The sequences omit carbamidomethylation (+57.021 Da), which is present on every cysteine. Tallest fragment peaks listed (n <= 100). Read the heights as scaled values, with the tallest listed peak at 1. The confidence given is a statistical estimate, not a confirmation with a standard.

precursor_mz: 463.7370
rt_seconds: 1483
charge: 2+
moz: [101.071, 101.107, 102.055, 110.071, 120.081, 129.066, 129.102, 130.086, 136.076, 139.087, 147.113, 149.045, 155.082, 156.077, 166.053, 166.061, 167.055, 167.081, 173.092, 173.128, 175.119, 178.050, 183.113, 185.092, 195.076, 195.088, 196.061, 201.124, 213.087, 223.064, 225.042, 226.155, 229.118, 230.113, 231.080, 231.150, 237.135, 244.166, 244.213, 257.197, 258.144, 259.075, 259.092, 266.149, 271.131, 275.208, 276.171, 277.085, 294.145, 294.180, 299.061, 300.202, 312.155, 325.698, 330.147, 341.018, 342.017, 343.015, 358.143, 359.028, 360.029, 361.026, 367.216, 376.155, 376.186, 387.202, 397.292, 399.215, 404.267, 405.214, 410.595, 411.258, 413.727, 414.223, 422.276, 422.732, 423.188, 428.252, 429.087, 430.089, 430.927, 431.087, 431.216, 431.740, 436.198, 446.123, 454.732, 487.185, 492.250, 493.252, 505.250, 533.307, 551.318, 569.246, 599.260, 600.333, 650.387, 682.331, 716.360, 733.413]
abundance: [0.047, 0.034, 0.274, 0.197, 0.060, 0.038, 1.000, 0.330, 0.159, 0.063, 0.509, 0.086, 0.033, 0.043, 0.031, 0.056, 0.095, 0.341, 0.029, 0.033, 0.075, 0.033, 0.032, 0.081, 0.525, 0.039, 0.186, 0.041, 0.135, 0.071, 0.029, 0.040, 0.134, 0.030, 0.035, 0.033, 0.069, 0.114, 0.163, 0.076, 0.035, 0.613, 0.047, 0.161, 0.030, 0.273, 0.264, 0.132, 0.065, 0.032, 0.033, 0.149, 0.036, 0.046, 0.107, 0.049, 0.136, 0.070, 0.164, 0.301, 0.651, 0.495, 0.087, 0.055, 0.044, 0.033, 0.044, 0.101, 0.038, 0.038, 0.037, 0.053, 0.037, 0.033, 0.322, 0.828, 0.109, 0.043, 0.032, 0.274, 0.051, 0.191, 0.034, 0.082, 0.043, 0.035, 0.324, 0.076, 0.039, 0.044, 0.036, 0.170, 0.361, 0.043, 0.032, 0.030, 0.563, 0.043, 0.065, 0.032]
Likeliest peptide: EM[+15.9949]VEFKK, 99%
Chemical formula: C41H67N9O13S; Calculated mass: 925.4579 Da; Intensity explained: 44%; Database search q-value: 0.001; From protein: Glycosyltransferase, putative (EHI_085980, C4M353); Protein positions: 152-158; Species: Entamoeba histolytica
Peak identities: imm(K) 101.107, a1+ 102.055, imm(F) 120.081, y1-H2O+ 129.102, y1-NH3+ 130.086, y1+ 147.113, b2-CH4SO+ 213.087, y2-H2O+ 257.197, b2-H2O+ 259.075, y2+ 275.208, b2+ 277.085, b3-CH4SO+ 312.155, y5++ 325.698, b3-H2O+ 358.143, y6-CH4SO++ 367.216, b3+ 376.155, internal-VEF 376.186, internal-EFK-H2O 387.202, y6++ 399.215, y3-H2O+ 404.267, internal-EFK 405.214, y3+ 422.276, precursor-CH4SO++ 431.740, precursor-H2O++ 454.732, b4-H2O+ 487.185, y4-H2O+ 533.307, y4+ 551.318, y5+ 650.387, b6-CH4SO+ 716.360

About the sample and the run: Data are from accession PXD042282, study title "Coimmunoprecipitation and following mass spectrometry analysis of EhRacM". This sample is of Entamoeba histolytica HM-1:IMSS origin. Conditions of this sample: strain: HM-1:IMSS; material: trophozoites; genotype: empty vector (pEhEx-HA mock); treatment: DSP crosslinking; medium: BIS medium; extract: anti-HA co-immunoprecipitation eluate. Protein digestion was performed with trypsin. Instrument: Orbitrap Fusion Lumos.